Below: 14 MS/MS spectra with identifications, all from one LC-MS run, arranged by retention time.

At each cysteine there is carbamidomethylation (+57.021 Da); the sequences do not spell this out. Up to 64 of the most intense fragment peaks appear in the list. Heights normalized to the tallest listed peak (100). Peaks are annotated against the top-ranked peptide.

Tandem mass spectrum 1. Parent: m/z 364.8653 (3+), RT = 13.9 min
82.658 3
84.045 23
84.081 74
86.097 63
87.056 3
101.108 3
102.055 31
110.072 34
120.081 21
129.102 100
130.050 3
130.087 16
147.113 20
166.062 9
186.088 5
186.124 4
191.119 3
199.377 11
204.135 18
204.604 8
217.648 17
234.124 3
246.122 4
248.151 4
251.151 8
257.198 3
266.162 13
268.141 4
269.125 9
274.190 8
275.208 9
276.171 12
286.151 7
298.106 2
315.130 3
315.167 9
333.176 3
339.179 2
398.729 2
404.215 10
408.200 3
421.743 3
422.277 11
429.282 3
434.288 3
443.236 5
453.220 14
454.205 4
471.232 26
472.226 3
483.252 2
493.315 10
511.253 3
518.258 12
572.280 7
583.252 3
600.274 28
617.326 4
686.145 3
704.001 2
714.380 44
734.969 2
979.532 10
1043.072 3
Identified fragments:
- y1+ +K, 147.113
- y2+ +K, 275.208
- y3+ +F, 422.277
- y4+ +A, 493.315
- b2+ +ER, 286.151
- b4+ +AN, 471.232
- b5+ +E, 600.274
- y1-H2O+, 129.102
- y1-NH3+, 130.087
- y2-H2O+, 257.198
- b2-H2O+, 268.141
- b2-NH3+, 269.125
- b3-H2O+, 339.179
- b4-H2O+, 453.220
- b4-NH3+, 454.205
- b5-NH3+, 583.252
- a1+, 102.055
- a4+, 443.236
- a5+, 572.280
- int(ANE), 315.130
- Imm-E-H2O, 84.045
- Imm-K-NH3, 84.081
- Imm-N, 87.056
- Imm-K, 101.108
- Imm-F, 120.081
Assignment: ERANEAFKK
Match probability: 0.99
Runners-up: nothing close
Further peaks fit a co-eluting peptide: IHKPVNAEGK (3+, m/z 364.88): y2+ 204.135, b2+ 251.151, y3+ 333.176, y4+ 404.215, y5+ 518.258, y6+ 617.326, y7+ 714.380, y9+ 979.532

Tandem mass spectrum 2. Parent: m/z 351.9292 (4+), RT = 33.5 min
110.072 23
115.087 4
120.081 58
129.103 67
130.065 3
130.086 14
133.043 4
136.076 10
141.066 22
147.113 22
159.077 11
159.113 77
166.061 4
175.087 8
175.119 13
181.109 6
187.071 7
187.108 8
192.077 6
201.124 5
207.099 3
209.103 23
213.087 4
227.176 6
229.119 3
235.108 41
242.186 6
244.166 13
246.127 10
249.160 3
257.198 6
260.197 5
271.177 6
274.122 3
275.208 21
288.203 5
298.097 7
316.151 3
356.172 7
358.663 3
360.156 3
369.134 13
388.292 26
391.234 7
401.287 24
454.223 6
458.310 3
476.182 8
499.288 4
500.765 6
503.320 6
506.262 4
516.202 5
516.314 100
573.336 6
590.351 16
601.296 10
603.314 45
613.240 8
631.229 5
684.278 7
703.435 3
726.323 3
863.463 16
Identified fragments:
- y1+ +K, 147.113
- y2+ +K, 275.208
- y3+ +I, 388.292
- y4+ +D, 503.320
- y5+ +S, 590.351
- y6+ +I, 703.435
- y7+ +C, 863.463
- y8++ +H, 500.765
- b2+ +AD, 187.071
- y1-H2O+, 129.103
- y1-NH3+, 130.086
- y2-H2O+, 257.198
- a2+, 159.077
- int(ISD), 316.151
- int(FAH), 356.172
- int(AHC), 369.134
- int(CISD), 476.182
- int(FAHC), 516.202
- Imm-H, 110.072
- Imm-F, 120.081
- Imm-C(cam), 133.043
Assignment: ADFAHCISDIKK
Match probability: 0.99
Runners-up: nothing close

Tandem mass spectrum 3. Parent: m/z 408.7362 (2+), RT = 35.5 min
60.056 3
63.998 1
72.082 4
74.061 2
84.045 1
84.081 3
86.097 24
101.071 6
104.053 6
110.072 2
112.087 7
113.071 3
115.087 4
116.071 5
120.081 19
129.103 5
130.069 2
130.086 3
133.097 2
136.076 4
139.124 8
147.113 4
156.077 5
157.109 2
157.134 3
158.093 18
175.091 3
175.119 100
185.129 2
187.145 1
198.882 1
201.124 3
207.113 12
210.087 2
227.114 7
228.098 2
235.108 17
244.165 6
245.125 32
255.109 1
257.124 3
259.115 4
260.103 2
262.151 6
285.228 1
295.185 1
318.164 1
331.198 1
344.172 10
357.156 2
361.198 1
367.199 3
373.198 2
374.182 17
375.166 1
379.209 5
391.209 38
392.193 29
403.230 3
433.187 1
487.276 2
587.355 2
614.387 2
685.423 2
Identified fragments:
- y1+ +K, 147.113
- y2+ +P, 244.165
- y3+ +S, 331.198
- y6+ +GIL, 614.387
- y7+ +A, 685.423
- b3+ +MAG, 260.103
- y1-H2O+, 129.103
- y1-NH3+, 130.086
- a2+, 175.091
- Imm-K-NH3, 84.081
- Imm-L/I, 86.097
- Imm-M, 104.053
Assignment: MAGILSPK
Match probability: 0.90
Runners-up: nothing close

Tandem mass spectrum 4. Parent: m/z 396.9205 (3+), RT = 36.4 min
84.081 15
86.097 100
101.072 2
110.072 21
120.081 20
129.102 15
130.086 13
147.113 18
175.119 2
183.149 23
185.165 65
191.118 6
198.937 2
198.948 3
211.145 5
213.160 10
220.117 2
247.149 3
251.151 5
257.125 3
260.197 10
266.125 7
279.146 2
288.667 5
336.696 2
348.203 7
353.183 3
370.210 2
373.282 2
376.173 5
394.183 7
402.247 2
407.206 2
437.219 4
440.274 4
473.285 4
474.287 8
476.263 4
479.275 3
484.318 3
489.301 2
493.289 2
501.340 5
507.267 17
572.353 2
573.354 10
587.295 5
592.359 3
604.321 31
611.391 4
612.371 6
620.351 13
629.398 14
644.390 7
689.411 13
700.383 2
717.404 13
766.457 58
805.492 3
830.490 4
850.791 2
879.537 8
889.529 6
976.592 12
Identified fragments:
- y1+ +K, 147.113
- y2+ +L, 260.197
- y3+ +I, 373.282
- y4+ +Q, 501.340
- y5+ +Q, 629.398
- y6+ +H, 766.457
- y7+ +L, 879.537
- y7++, 440.274
- y8+ +P, 976.592
- b2+ +VI, 213.160
- y1-H2O+, 129.102
- y1-NH3+, 130.086
- y4-NH3+, 484.318
- y5-NH3+, 612.371
- a2+, 185.165
- int(IP-CO), 183.149
- int(IP), 211.145
- int(LH), 251.151
- int(QQ), 257.125
- int(HQ), 266.125
- int(PLH), 348.203
- int(QQI), 370.210
- int(HQQ), 394.183
- int(PLHQ), 476.263
- int(LHQQ), 507.267
- int(PLHQQ), 604.321
- int(PLHQQI), 717.404
- Imm-K-NH3, 84.081
- Imm-L/I, 86.097
- Imm-Q, 101.072
- Imm-H, 110.072
Assignment: VIPLHQQILK
Match probability: 0.99
Runners-up: nothing close

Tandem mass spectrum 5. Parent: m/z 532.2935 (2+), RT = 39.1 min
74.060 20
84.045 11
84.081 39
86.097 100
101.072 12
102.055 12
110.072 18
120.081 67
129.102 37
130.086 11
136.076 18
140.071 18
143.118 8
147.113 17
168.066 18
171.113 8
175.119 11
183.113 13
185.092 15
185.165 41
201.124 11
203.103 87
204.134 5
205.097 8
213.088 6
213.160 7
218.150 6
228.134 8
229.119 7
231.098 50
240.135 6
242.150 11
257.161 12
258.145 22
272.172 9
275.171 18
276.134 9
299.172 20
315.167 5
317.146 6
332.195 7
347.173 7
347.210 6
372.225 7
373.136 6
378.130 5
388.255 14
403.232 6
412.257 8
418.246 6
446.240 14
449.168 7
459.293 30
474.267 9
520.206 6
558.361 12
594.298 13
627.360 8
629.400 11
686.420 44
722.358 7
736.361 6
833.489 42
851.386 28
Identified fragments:
- y1+ +K, 147.113
- y2+ +Q, 275.171
- y3+ +I, 388.255
- y4+ +A, 459.293
- y5+ +V, 558.361
- y6+ +A, 629.400
- y7+ +G, 686.420
- y8+ +F, 833.489
- b2+ +TE, 231.098
- y1-H2O+, 129.102
- y1-NH3+, 130.086
- y2-H2O+, 257.161
- y2-NH3+, 258.145
- b2-H2O+, 213.088
- a1+, 74.060
- a2+, 203.103
- int(AV-CO), 143.118
- int(AV), 171.113
- int(FG), 205.097
- int(GAV), 228.134
- int(IQ), 242.150
- int(FGA), 276.134
- int(GAVA), 299.172
- int(VAIQ), 412.257
- Imm-E-H2O, 84.045
- Imm-K-NH3, 84.081
- Imm-L/I, 86.097
- Imm-Q, 101.072
- Imm-E, 102.055
- Imm-F, 120.081
Assignment: TEFGAVAIQK
Match probability: 0.99
Runners-up: nothing close
Further peaks fit a co-eluting peptide: VIDFDAAQGK (2+, m/z 532.28): y2+ 204.134, b2+ 213.160, y3+ 332.195, y4+ 403.232, y5+ 474.267, y7+ 736.361, y8+ 851.386

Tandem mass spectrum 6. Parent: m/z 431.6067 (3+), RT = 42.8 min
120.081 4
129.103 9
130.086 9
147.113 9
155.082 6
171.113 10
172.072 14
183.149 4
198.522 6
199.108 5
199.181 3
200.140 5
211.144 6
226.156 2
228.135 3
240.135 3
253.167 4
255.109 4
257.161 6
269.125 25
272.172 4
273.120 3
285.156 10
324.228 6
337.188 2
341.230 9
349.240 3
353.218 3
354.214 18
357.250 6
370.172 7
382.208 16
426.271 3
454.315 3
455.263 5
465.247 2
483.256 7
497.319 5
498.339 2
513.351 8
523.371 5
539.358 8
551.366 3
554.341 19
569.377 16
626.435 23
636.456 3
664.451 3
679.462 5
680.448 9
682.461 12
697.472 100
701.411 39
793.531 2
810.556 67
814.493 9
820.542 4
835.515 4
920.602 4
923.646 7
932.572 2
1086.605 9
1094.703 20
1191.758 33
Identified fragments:
- y1+ +K, 147.113
- y3+ +PL, 357.250
- y4+ +R, 513.351
- y5+ +I, 626.435
- y6+ +A, 697.472
- y6++, 349.240
- y7+ +I, 810.556
- y8+ +I, 923.646
- y10+ +GN, 1094.703
- y11+ +P, 1191.758
- b2+ +TP, 199.108
- b4+ +GN, 370.172
- b5+ +I, 483.256
- y1-H2O+, 129.103
- y1-NH3+, 130.086
- y6-NH3+, 680.448
- y7-NH3+, 793.531
- b5-H2O+, 465.247
- a2+, 171.113
- a3+, 228.135
- a5+, 455.263
- int(PG), 155.082
- int(GN), 172.072
- int(PL-CO), 183.149
- int(PL), 211.144
- int(PGN), 269.125
- int(GNI), 285.156
- int(AIR), 341.230
- int(PGNI), 382.208
- int(IAIR), 454.315
Assignment: TPGNIIAIRPLK
Match probability: 0.99
Runners-up: nothing close
Further peaks fit a co-eluting peptide: KSPILVGGGTIFGPKPR (4+, m/z 431.76): y2+ 272.172, b4+ 426.271, y4+ 497.319, b5+ 539.358, y5+ 554.341, y6+ 701.411, y7+ 814.493, y11+ 1086.605

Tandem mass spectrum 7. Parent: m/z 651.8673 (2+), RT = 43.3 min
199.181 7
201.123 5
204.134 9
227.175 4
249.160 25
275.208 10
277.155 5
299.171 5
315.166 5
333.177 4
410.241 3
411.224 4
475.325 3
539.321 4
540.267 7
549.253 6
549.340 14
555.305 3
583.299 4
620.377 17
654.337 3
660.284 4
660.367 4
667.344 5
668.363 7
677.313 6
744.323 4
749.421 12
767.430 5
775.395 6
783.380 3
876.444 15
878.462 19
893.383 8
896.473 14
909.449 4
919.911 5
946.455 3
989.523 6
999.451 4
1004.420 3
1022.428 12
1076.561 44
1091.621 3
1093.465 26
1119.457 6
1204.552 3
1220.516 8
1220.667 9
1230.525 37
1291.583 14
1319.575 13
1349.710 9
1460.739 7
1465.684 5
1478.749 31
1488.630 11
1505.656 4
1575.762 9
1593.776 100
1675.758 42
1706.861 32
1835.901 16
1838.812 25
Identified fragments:
- y5+, 660.367
- y6+ +D, 775.395
- y7+ +T, 876.444
- y8+ +L, 989.523
- y9+ +S, 1076.561
- b2+ +LL, 227.175
- a2+, 199.181
Assignment: LLSLTDDIKER
Match probability: 0.90
Runners-up: nothing close
Further peaks fit a co-eluting peptide: IYGIQFHAETDQSEEGK (3+, m/z 651.31): y2+ 204.134, b2+ 277.155, y3+ 333.177, y5+ 549.253, y6+ 677.313, y8+ 893.383, y9+ 1022.428, y10+ 1093.465, y11+ 1230.525, y13+ 1505.656, y15+ 1675.758, y16+ 1838.812

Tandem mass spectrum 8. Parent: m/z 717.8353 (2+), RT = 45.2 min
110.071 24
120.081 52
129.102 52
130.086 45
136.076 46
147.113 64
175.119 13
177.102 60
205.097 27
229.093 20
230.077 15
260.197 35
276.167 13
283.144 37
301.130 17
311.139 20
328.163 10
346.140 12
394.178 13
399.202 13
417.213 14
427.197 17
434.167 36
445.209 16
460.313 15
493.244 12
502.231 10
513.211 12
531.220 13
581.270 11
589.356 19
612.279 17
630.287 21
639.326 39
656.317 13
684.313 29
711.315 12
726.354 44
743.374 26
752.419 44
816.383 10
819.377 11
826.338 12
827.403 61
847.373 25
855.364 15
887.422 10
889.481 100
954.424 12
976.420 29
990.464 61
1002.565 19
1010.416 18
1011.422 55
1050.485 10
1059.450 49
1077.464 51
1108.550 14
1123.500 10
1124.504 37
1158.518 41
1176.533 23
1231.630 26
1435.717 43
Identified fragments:
- y1+ +R, 175.119
- y2+ +T, 276.167
- y5+ +PHE, 639.326
- y6+ +S, 726.354
- y7+ +T, 827.403
- y8+ +Y, 990.464
- b3+ +(pyro)-QFS, 346.140
- b4+ +V, 445.209
- b4-H2O+, 427.197
- a4+, 417.213
- Imm-H, 110.071
- Imm-F, 120.081
- Imm-Y, 136.076
Assignment: (pyro)-QFSVYTSPHETR
Match probability: 0.99
Runners-up: nothing close
Further peaks fit a co-eluting peptide: GFNDIHYETVIK (2+, m/z 718.37): y1+ 147.113, b2+ 205.097, y2+ 260.197, b4+ 434.167, y4+ 460.313, y5+ 589.356, b6+ 684.313, y6+ 752.419, b7+ 847.373, y7+ 889.481, b8+ 976.420, y8+ 1002.565, b9+ 1077.464, b10+ 1176.533, y10+ 1231.630

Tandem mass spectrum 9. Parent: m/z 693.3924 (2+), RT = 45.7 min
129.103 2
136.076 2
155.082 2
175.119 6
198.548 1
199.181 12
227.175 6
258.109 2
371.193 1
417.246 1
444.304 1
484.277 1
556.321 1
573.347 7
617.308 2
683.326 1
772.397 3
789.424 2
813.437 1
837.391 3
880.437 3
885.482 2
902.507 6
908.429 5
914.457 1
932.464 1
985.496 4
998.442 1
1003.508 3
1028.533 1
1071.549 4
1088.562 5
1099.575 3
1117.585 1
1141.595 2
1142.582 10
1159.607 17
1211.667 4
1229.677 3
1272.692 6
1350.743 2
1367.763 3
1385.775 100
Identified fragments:
- y1+ +R, 175.119
- y3+ +LR, 444.304
- y4+ +E, 573.347
- y6+ +TD, 789.424
- y7+ +L, 902.507
- y9+ +GE, 1088.562
- y10+ +A, 1159.607
- y11+ +I, 1272.692
- b2+ +LI, 227.175
- b5+ +AGE, 484.277
- b8+ +LTD, 813.437
- b11+ +ELR, 1211.667
- y4-NH3+, 556.321
- y6-NH3+, 772.397
- y7-NH3+, 885.482
- y9-NH3+, 1071.549
- y10-H2O+, 1141.595
- y10-NH3+, 1142.582
- a2+, 199.181
- p+, 1385.775
- int(AGE), 258.109
- int(IAGE), 371.193
Assignment: LIAGELTDELRR
Match probability: 0.99
Runners-up: nothing close
Further peaks fit a co-eluting peptide: RTIMDYGAVAGASYTDEQK (3+, m/z 692.66): b5+ 617.308, b7+ 837.391, b8+ 908.429, y9+ 998.442

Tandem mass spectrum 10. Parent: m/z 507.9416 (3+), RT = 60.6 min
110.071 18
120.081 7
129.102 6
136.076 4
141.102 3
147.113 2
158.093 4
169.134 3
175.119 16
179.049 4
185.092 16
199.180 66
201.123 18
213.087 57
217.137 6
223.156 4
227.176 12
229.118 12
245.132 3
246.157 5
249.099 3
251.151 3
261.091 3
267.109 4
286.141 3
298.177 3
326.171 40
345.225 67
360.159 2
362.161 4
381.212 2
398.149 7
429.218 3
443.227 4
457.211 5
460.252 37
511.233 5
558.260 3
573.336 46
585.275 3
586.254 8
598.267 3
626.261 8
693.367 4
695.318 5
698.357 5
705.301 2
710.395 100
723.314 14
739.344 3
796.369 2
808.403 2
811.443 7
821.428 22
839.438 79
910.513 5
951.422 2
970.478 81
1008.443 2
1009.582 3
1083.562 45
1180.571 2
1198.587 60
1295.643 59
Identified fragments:
- y1+ +R, 175.119
- y3+ +GL, 345.225
- y4+ +D, 460.252
- y5+ +I, 573.336
- y6+ +H, 710.395
- y7+ +E, 839.438
- y8+ +M, 970.478
- y9+ +L, 1083.562
- y10+ +D, 1198.587
- y11+ +P, 1295.643
- b2+ +IL, 227.176
- y1-NH3+, 158.093
- y4-NH3+, 443.227
- y6-NH3+, 693.367
- y7-H2O+, 821.428
- y10-H2O+, 1180.571
- a2+, 199.180
- int(PD-CO), 185.092
- int(DL-CO), 201.123
- int(PD), 213.087
- int(LM-CO), 217.137
- int(HI-CO), 223.156
- int(DL), 229.118
- int(LM), 245.132
- int(EH-H2O), 249.099
- int(HI), 251.151
- int(ME), 261.091
- int(EH), 267.109
- int(IDG), 286.141
- int(LPD), 326.171
- int(DLM), 360.159
- int(MEH), 398.149
- int(PDLM), 457.211
- int(LMEH), 511.233
- int(PDLME), 586.254
- int(PDLMEH), 723.314
- Imm-H, 110.071
Assignment: ILPDLMEHIDGLR
Match probability: 0.99
Runners-up: nothing close

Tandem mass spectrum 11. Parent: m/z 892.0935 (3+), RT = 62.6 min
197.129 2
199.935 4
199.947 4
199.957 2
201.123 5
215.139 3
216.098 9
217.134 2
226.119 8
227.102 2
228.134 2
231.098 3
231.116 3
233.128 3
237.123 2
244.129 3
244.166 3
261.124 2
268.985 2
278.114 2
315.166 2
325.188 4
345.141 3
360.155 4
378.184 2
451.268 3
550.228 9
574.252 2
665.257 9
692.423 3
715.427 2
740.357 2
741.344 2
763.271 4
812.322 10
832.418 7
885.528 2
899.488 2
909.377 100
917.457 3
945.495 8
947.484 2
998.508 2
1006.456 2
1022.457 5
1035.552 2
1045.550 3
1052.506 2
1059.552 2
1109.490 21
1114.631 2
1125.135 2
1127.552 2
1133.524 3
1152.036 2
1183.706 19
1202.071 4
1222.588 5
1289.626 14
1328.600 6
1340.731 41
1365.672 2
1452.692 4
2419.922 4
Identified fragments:
- y4+, 550.228
- y5+ +D, 665.257
- y6+ +F, 812.322
- y7+ +P, 909.377
- y8+ +L, 1022.457
- y9+ +S, 1109.490
- y10+ +L, 1222.588
- b7+, 832.418
- b8+ +L, 945.495
- b11+ +TEN, 1289.626
- b12+ +Y, 1452.692
- y12-H2O++, 741.344
- a2+, 237.123
- int(LT-H2O), 197.129
- int(LS), 201.123
- int(LT), 215.139
- int(PQ), 226.119
- int(QV), 228.134
- int(TE), 231.098
- int(DK), 244.129
- int(NY), 278.114
- int(PQV), 325.188
- int(TEN), 345.141
- int(PFD), 360.155
- int(PFDCNE), 763.271
Assignment: YTDKPQVLTENYLSLPFDCNEK
Match probability: 0.90
Runners-up: nothing close

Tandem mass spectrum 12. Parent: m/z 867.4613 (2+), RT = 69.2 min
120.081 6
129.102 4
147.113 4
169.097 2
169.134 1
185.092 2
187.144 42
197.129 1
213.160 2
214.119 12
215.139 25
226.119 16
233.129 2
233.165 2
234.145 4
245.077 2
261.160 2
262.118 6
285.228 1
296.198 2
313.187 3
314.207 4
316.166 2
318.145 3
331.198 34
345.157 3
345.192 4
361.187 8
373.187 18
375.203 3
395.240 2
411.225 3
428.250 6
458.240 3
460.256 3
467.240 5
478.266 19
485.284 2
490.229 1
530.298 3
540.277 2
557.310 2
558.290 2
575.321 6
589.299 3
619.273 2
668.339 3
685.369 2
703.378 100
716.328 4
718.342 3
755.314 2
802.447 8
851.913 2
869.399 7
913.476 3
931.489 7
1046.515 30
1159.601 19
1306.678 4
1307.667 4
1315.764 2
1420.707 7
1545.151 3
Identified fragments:
- y1+ +K, 147.113
- y2+ +S, 234.145
- y3+ +P, 331.198
- y4+ +F, 478.266
- y6+ +PQ, 703.378
- y7+ +V, 802.447
- y8+ +E, 931.489
- y9+ +D, 1046.515
- y10+ +I, 1159.601
- y11+ +F, 1306.678
- y12+ +N, 1420.707
- b2+ +TI, 215.139
- b3+ +V, 314.207
- b4+ +N, 428.250
- b5+ +F, 575.321
- y1-H2O+, 129.102
- y3-H2O+, 313.187
- y4-H2O+, 460.256
- y5-NH3+, 589.299
- y6-H2O+, 685.369
- y8-H2O+, 913.476
- b2-H2O+, 197.129
- b3-H2O+, 296.198
- b4-NH3+, 411.225
- b5-H2O+, 557.310
- b5-NH3+, 558.290
- a2+, 187.144
- int(PS), 185.092
- int(IV), 213.160
- int(VN), 214.119
- int(PQ), 226.119
- int(FI-CO), 233.165
- int(DE), 245.077
- int(FI), 261.160
- int(NF), 262.118
- int(VNF), 361.187
- int(PQF), 373.187
- int(NFI), 375.203
- int(NFID), 490.229
- Imm-F, 120.081
Assignment: TIVNFIDEVPQFPSK
Match probability: 0.99
Runners-up: nothing close

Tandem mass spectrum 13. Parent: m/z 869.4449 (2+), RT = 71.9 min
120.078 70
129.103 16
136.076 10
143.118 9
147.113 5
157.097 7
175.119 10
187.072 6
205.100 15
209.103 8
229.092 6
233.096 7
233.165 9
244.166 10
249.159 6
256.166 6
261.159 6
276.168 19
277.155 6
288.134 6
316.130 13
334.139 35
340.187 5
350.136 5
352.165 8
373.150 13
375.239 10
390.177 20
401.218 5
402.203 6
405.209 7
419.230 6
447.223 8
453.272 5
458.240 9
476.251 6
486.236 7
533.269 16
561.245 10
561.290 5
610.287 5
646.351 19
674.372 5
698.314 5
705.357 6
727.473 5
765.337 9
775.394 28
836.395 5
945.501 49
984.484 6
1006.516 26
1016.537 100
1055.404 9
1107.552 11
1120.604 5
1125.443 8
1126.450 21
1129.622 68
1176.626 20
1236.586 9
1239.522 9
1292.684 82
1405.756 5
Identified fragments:
- y1+ +K, 147.113
- y5+, 561.290
- y6+ +I, 674.372
- y9+ +GFQ, 1006.516
- y11+ +GI, 1176.626
- b2+ +TM, 233.096
- y1-H2O+, 129.103
- a2+, 205.100
- a3+, 334.139
- Imm-F, 120.078
Assignment: TMESIGIGFQILDDAK
Match probability: 0.90
Runners-up: nothing close
Further peaks fit a co-eluting peptide: FGFFLACEGFPECR (2+, m/z 868.88): y1+ 175.119, b3+ 352.165, y4+ 561.245, y6+ 765.337, y9+ 1125.443

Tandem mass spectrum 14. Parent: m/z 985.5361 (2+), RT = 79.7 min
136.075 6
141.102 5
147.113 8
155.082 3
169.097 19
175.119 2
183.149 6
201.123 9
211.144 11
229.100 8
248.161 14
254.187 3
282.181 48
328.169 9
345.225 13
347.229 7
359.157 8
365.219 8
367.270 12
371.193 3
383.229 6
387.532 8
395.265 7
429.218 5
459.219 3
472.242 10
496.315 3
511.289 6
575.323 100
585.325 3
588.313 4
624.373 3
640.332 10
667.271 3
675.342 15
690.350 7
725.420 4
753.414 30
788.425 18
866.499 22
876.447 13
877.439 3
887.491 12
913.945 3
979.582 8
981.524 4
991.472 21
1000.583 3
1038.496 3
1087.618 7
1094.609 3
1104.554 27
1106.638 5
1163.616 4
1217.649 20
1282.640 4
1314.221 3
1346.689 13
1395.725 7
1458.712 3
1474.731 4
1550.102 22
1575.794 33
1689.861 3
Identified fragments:
- y1+ +K, 147.113
- y2+ +T, 248.161
- y3+ +V, 347.229
- y5+ +PM, 575.323
- y6+ +D, 690.350
- y8+ +SV, 876.447
- y9+ +D, 991.472
- y10+ +I, 1104.554
- y11+ +I, 1217.649
- y12+ +E, 1346.689
- y14+ +TQ, 1575.794
- b2+ +IP, 211.144
- b3+ +A, 282.181
- b4+ +I, 395.265
- b5+ +T, 496.315
- b6+ +Q, 624.373
- b7+ +E, 753.414
- b8+ +I, 866.499
- b9+ +I, 979.582
- b10+ +D, 1094.609
- b13+ +SVD, 1395.725
- a2+, 183.149
- a3+, 254.187
- a4+, 367.270
- a7+, 725.420
- int(PA-CO), 141.102
- int(PA), 169.097
- int(VT), 201.123
- int(PM), 229.100
- int(PMV), 328.169
- int(TQE), 359.157
- int(QEI), 371.193
- int(PAIT), 383.229
- int(PMVT), 429.218
- int(ITQE), 472.242
- int(PAITQ), 511.289
- int(PAITQE), 640.332
Assignment: IPAITQEIIDSVDPMVTK
Match probability: 0.90
Runners-up: nothing close

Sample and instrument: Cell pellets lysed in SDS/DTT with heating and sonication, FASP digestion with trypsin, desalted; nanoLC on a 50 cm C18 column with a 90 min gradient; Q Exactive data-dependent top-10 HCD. Experimental condition: organism: Treponema phagedenis; material: cell pellet. The proteins had been digested by trypsin. Instrument used: Q Exactive.